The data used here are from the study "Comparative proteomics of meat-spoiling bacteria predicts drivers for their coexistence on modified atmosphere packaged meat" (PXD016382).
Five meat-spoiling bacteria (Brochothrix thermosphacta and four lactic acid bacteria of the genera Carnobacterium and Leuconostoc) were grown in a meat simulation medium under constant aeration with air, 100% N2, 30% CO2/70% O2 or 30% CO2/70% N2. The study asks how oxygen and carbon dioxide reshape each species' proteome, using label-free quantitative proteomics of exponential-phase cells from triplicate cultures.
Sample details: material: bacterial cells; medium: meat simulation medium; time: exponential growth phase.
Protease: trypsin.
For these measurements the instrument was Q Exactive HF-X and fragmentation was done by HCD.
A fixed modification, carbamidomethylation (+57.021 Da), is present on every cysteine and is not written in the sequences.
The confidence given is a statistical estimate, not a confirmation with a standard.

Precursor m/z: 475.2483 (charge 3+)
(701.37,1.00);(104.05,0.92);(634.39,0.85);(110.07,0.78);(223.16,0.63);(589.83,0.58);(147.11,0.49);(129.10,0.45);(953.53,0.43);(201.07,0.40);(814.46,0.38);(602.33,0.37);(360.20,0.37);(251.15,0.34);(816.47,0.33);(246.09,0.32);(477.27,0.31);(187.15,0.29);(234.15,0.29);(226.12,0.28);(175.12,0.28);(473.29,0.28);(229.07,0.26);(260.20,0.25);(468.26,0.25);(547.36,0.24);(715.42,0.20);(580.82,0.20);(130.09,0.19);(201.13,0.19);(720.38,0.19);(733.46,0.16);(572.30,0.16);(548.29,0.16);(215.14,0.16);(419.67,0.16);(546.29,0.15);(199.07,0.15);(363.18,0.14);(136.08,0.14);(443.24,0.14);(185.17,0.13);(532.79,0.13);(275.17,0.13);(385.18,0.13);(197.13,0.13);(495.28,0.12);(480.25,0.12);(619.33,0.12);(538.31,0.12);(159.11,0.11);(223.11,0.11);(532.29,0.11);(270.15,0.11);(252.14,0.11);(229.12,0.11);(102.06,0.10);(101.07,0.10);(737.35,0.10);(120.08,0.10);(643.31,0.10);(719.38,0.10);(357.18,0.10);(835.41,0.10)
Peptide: MNPQHTIEIGQR (prob. 99%)
Mass error: +13.5 ppm; Backbone bonds with an ion: 8 of 11; Protein match: 23S rRNA (Uracil(1939)-C(5))-methyltransferase RlmD (rlmD, A0AAW9K162); Species: Carnobacterium maltaromaticum
Fragment assignments: 175.12 is y1, 360.20 is y3, 473.29 is y4, 602.33 is y5, 715.42 is y6, 816.47 is y7, 953.53 is y8, 477.27 is y8^2, 589.83 is y10^2, 246.09 is b2, 468.26 is y8-H2O^2, 532.29 is y9-H2O^2, 532.79 is y9-NH3^2, 580.82 is y10-H2O^2, 229.07 is b2-NH3, 363.18 is PQH internal, 101.07 is Q immonium, 102.06 is E immonium, 104.05 is M immonium, 110.07 is H immonium